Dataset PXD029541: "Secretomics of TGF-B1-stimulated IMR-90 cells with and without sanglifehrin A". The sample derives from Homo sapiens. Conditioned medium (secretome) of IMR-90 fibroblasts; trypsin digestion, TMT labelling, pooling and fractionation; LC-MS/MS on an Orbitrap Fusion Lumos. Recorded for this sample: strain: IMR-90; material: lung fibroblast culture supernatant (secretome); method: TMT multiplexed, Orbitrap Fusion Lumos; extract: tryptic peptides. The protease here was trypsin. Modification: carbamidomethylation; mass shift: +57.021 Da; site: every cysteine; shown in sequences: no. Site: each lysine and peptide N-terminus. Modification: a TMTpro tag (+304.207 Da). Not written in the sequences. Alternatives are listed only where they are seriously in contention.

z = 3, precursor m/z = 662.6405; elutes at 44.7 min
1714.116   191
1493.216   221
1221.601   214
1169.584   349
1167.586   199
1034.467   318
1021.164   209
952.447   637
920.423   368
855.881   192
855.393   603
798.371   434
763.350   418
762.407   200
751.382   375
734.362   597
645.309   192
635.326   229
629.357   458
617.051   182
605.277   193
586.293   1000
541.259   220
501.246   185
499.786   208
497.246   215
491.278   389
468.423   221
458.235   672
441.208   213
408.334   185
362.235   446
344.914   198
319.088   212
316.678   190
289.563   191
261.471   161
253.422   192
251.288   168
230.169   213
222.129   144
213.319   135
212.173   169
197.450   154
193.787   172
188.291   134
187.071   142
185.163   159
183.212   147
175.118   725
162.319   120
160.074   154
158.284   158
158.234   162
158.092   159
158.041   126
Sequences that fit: {"GEAGDEGNPGPDGAPGER": "99%"}
Modified residues: only the fixed ones
Chemical formula: C74[13C]7H125N23[15N]2O33
Precursor mass error: -2.5 ppm
Cleavages seen: 10 of 17
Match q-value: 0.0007
From protein: Collagen alpha-1(VI) chain (COL6A1, P12109)
Residues: 407-424
Observed mass: 1984.900 Da
Order not fixed by the main ion series: A3-D5, E6-G7, P11-D12, G13-A14, P15-E17
Marked peaks:
1714.116   191 unknown
1493.216   221 unknown
1221.601   214 unknown
1169.584   349 unknown
1167.586   199 unknown
1034.467   318 b8
1021.164   209 unknown
952.447   637 y10
920.423   368 b7
855.881   192 unknown
855.393   603 y9
798.371   434 y8
763.350   418 unknown
762.407   200 unknown
751.382   375 unknown
734.362   597 b5
645.309   192 unknown
635.326   229 unknown
629.357   458 unknown
617.051   182 unknown
605.277   193 unknown
586.293   1000 y6
541.259   220 unknown
501.246   185 unknown
499.786   208 unknown
497.246   215 unknown
491.278   389 b2
468.423   221 unknown
458.235   672 y4
441.208   213 y4-NH3
408.334   185 unknown
362.235   446 b1
344.914   198 unknown
319.088   212 unknown
316.678   190 unknown
289.563   191 unknown
261.471   161 unknown
253.422   192 unknown
251.288   168 unknown
230.169   213 unknown
222.129   144 unknown
213.319   135 unknown
212.173   169 unknown
197.450   154 unknown
193.787   172 unknown
188.291   134 unknown
187.071   142 internal EG
185.163   159 unknown
183.212   147 unknown
175.118   725 y1
162.319   120 unknown
160.074   154 unknown
158.284   158 unknown
158.234   162 unknown
158.092   159 y1-NH3
158.041   126 unknown